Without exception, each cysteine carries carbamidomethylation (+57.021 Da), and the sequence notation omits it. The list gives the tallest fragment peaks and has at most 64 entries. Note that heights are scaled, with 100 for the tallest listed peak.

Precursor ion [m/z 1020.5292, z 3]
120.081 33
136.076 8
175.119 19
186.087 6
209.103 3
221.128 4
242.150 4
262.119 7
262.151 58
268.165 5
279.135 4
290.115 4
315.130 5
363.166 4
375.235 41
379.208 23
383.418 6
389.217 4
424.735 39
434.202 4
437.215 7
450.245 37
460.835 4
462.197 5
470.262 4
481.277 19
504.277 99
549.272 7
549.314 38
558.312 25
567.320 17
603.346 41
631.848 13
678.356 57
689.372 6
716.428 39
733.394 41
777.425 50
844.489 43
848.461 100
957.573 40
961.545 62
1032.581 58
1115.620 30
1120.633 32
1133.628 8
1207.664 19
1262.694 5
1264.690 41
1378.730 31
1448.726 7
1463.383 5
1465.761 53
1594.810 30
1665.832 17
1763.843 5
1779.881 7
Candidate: [Carbamyl]-VVHAVEVALATFNAESNGSYLQLVEISR
Confidence in the match: 0.90
PTMs: carbamylation on the N-terminus
Precursor error: -2.2 ppm
Matched intensity: 92%
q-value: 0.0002
Protein match: Alpha-2-HS-glycoprotein (AHSG, P12763)
Location: 160-187
Protein's organism: Bos taurus
Neutral mass: 3058.566 Da
Fragment matches: Imm-F at 120.081, Imm-Y at 136.076, y1 at 175.119, int NA at 186.087, int HA at 209.103, b2 at 242.150, int FN at 262.119, y2 at 262.151, int NAE at 315.130, int TFN at 363.166, y3 at 375.235, b3 at 379.208, b7 2+ at 389.217, b8 2+ at 424.735, int ATFN at 434.202, int HAVE at 437.215, b4 at 450.245, int FNAE at 462.197, int QLVE at 470.262, b9 2+ at 481.277, y4 at 504.277, b5 at 549.314, b11-H2O 2+ at 558.312, b11 2+ at 567.320, y5 at 603.346, b12-H2O 2+ at 631.848, b6 at 678.356, y6 at 716.428, b14 2+ at 733.394, b7 at 777.425, y7 at 844.489, b8 at 848.461, y8 at 957.573, b9 at 961.545, b10 at 1032.581, b11-H2O at 1115.620, y9 at 1120.633, b11 at 1133.628, y10 at 1207.664, b12-H2O at 1262.694, y11 at 1264.690, y12 at 1378.730, b15 at 1594.810, y15 at 1665.832, y16 at 1779.881

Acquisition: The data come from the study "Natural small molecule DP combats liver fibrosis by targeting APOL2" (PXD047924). Organism(s): Homo sapiens. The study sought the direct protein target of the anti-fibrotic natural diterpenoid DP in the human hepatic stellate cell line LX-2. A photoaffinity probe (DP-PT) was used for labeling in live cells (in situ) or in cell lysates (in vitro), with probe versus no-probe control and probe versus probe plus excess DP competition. Experimental condition: strain: LX-2; material: hepatic stellate cells (live-cell labeling); comparison: 10 µM DP-PT probe versus no-probe control. Proteolysis was carried out with trypsin. Instrument: Q Exactive (fragmentation by HCD).